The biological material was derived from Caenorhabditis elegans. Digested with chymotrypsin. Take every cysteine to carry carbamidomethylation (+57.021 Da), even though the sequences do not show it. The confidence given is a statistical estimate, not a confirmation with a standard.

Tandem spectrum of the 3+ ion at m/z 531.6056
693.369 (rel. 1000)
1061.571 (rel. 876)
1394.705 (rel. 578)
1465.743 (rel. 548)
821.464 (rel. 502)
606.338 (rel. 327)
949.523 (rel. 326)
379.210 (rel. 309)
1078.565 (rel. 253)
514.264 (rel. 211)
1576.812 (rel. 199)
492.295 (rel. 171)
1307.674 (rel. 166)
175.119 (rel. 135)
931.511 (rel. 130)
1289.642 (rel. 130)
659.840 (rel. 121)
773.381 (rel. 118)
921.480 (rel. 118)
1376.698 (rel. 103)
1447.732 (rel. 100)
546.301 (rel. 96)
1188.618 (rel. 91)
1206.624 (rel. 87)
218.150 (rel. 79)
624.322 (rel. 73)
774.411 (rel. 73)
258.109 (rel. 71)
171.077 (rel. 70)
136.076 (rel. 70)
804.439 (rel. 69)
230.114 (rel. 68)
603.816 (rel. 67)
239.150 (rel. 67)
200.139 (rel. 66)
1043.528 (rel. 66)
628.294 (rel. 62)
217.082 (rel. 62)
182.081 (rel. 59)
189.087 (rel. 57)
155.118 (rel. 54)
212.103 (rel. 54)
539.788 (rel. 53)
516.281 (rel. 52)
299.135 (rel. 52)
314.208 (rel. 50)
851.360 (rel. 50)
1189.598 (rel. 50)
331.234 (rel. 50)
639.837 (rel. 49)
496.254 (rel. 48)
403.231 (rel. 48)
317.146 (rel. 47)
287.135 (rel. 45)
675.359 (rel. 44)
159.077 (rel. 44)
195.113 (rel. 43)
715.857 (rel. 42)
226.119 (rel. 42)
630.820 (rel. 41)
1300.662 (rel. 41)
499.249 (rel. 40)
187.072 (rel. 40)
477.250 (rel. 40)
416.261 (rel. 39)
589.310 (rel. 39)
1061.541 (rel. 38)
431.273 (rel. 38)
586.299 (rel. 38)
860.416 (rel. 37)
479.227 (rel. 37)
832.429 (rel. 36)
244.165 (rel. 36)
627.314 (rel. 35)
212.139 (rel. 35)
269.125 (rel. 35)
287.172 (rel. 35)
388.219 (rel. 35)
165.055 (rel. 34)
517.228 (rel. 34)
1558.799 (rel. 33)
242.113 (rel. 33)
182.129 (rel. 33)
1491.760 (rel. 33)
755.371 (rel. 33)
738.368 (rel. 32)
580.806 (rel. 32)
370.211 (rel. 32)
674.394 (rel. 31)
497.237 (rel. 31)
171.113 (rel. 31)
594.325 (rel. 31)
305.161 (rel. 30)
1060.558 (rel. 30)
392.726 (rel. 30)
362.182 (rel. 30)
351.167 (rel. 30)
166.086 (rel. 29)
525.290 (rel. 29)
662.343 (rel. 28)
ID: TDVNNKFDEVKQR (0.75)
Observed mass: 1591.795 Da
Fragment assignments:
mz,ion
175.119,y1
189.087,a2
217.082,b2
431.273,y3
516.281,y8-H2O++
525.290,y8++
630.820,y10-NH3++
774.411,y6
921.480,y7
1491.760,y12